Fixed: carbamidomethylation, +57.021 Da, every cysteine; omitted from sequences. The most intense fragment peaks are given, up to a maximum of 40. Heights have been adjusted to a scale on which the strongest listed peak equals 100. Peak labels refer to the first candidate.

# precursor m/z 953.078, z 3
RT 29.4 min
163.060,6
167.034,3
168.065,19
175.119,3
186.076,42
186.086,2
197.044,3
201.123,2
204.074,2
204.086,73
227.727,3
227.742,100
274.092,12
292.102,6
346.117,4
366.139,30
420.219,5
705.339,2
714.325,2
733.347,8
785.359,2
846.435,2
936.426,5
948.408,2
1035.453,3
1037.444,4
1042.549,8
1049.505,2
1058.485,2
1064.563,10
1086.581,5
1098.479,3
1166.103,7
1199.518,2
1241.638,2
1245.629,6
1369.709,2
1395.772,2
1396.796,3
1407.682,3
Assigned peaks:
| m/z | ion |
|---|---|
| 175.119 | y1 |
| 186.086 | b2 |
| 346.117 | b3 |
| 705.339 | y5 |
| 714.325 | b7 |
| 785.359 | b8 |
| 948.408 | y7 |
| 1035.453 | y8 |
| 1199.518 | y22-NH3²⁺ |
Top candidate: NACPATVAPVCGSDASTYSNECELQR
Conf.: good
Modified residues: only the fixed ones
Formula: C114H181N35O45S3
Theoretical neutral mass: 2856.2113 Da
Matched intensity: 6%
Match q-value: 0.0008
Order taken from the database: N1-A2, P4-V7, P9-Y18, N20-E21, C22-Q25

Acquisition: The protein sample was treated with trypsin for digestion. Fragmented by HCD.